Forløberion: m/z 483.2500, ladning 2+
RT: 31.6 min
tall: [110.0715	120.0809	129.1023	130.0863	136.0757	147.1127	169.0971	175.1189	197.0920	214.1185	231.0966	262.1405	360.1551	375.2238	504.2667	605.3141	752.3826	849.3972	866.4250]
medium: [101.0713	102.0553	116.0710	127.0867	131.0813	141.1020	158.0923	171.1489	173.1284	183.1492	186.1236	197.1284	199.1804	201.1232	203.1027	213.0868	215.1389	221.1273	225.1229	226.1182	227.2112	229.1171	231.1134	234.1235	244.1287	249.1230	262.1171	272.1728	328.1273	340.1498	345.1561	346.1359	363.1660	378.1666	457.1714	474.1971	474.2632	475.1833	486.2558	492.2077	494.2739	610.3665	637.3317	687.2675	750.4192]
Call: VNFTEIDK (0.99)
Mods: none
Elemental formula: C43H68N10O15
Backbone bonds with an ion: 7 of 7
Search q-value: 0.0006
From protein: ATPase family gene 2 protein homolog A (AFG2A, Q8NB90)
Position in protein: 332-339
Species: Homo sapiens
Neutral mass: 964.485 Da
Explained peaks: 262.1405: y2 | 120.0809: imm(F) | 147.1127: y1 | 129.1023: y1-H2O | 214.1185: b2 | 375.2238: y3 | 605.3141: y5 | 752.3826: y6 | 197.0920: b2-NH3 | 130.0863: y1-NH3 | 360.1551: internal-FTE-H2O | 866.4250: y7 | 504.2667: y4 | 849.3972: y7-NH3 | 231.0966: internal-TE | 234.1235: internal-NF-CO | 378.1666: internal-FTE | 231.1134: internal-FT-H2O | 186.1236: a2 | 486.2558: y4-H2O | 102.0553: imm(E) | 262.1171: internal-NF | 201.1232: internal-ID-CO | 345.1561: internal-NFT-H2O | 249.1230: internal-FT | 244.1287: y2-H2O | 221.1273: internal-FT-CO | 203.1027: internal-TE-CO | 492.2077: internal-NFTE | 363.1660: internal-NFT | 229.1171: internal-ID | 213.0868: internal-TE-H2O

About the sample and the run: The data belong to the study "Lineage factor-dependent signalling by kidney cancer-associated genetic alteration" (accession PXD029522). Material from Homo sapiens was analysed. The enzyme used for digestion was trypsin. Fragment spectra were generated by HCD and measured on Q Exactive.